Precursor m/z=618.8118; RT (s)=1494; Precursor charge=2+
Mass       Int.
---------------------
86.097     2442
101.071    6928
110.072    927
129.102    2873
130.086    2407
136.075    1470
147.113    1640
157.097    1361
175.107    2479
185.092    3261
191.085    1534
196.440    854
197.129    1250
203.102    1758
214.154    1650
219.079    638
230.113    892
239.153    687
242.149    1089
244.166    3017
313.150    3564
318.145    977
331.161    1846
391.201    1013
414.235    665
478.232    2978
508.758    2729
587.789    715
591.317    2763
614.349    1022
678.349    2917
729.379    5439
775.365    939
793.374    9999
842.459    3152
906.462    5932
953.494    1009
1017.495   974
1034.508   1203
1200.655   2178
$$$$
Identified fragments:
- y1+ +K, 147.11
- y2+ +P, 244.17
- y3+ +M(+15.99), 391.20
- y4+ +S, 478.23
- y5+ +I, 591.32
- y6+ +S, 678.35
- y7+ +N(+0.98), 793.37
- y8+ +L, 906.46
- b2+ +TT, 203.10
- b3+ +Q, 331.16
- y1-H2O+, 129.10
- y1-NH3+, 130.09
- y4-CH4SO+, 414.24
- y6-CH4SO+, 614.35
- y7-CH4SO+, 729.38
- y7-H2O+, 775.37
- y8-CH4SO+, 842.46
- y9-NH3+, 1017.50
- y9-H2O++, 508.76
- b2-H2O+, 185.09
- b3-H2O+, 313.15
- a2+, 175.11
- int(QL-CO), 214.15
- int(TQ), 230.11
- int(QL), 242.15
- imm(L/I), 86.10
- imm(Q), 101.07
Top hit: TTQLN(+0.98)SISM(+15.99)PK
Match confidence: very strong, 98%
Modifications: deamidation on N5 and oxidation on M9 | Chemical formula: C51H89N13O20S | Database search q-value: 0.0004 | From protein: Uncharacterized protein (SMACR_05542, A0A8S9A1P9) | Position in protein: 103-113 | Protein's organism: Sordaria macrospora | Measured neutral mass: 1235.609 Da | Order not fixed by the main ion series: none

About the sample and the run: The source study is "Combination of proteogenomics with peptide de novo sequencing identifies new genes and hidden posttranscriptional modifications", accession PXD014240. The specimen is from Sordaria macrospora. Recorded for this sample: strain: R19027 (wild type); genotype: wild type; genome: PRJNA391581; material: mycelium; time: 7 days; medium: BMM liquid medium; method: trypsin digestion, pH 8. Proteins were cut into peptides with trypsin.